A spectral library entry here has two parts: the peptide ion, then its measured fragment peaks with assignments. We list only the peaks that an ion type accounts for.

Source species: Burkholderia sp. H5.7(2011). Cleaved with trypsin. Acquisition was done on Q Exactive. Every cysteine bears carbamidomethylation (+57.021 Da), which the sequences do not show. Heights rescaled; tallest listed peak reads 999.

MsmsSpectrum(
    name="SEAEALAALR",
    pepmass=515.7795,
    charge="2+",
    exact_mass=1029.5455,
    masses=[84.045,86.097,102.055,158.093,173.092,175.119,189.087,201.086,217.082,272.124,288.118,359.239,430.277,543.358,614.397,743.438,814.477],
    heights=[95,999,268,61,210,422,685,295,871,76,230,154,358,350,675,410,906],
    annotation=["imm E-H2O","imm L/I","imm E","y1-NH3","int(EA-CO)","y1","a2","int(EA)","b2","int(AEA)","b3","y3","y4","y5","y6","y7","y8"]
)
Probability correct: 99%

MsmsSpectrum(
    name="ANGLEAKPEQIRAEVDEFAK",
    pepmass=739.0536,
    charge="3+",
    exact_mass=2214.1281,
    masses=[186.087,200.140,218.150,243.109,365.219,494.262,733.382,733.712,766.393,766.893,830.441,865.958,930.481,1038.517],
    heights=[222,150,248,545,145,203,192,334,636,999,139,230,187,135],
    annotation=["b2","y2-H2O","y2","b3","y3","y4","precursor-NH3^3+","precursor-NH3^3+ M+1","y13^2+","y13^2+ M+1","y14^2+","y15^2+","y16^2+","b10"]
)
Probability correct: 99%

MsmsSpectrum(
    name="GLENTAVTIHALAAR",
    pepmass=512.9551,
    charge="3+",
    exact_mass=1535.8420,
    masses=[110.071,143.118,171.112,175.118,201.123,216.097,226.083,244.093,272.161,287.135,317.193,319.691,426.760,430.275,501.313,638.373,751.454,852.509,951.568],
    heights=[124,999,306,102,28,124,50,29,29,50,29,125,29,83,220,289,83,190,60],
    annotation=["imm H","a2","b2","y1","int(VT)","int(NT)","int(EN-H2O)","int(EN)","a3","int(NTA)","y3","y6^2+","y8^2+","y4","y5","y6","y7","y8","y9"]
)
Probability correct: 99%

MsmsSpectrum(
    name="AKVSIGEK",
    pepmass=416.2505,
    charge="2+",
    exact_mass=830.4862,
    masses=[60.045,72.081,84.045,84.081,86.097,129.102,130.086,147.113,200.139,333.177,380.731,446.261,533.292,632.361],
    heights=[176,525,62,412,172,999,159,197,137,91,51,58,150,364],
    annotation=["imm S","imm V","imm E-H2O","imm K-NH3","imm L/I","y1-H2O","y1-NH3","y1","b2","y3","y7^2+","y4","y5","y6"]
)
Probability correct: 98%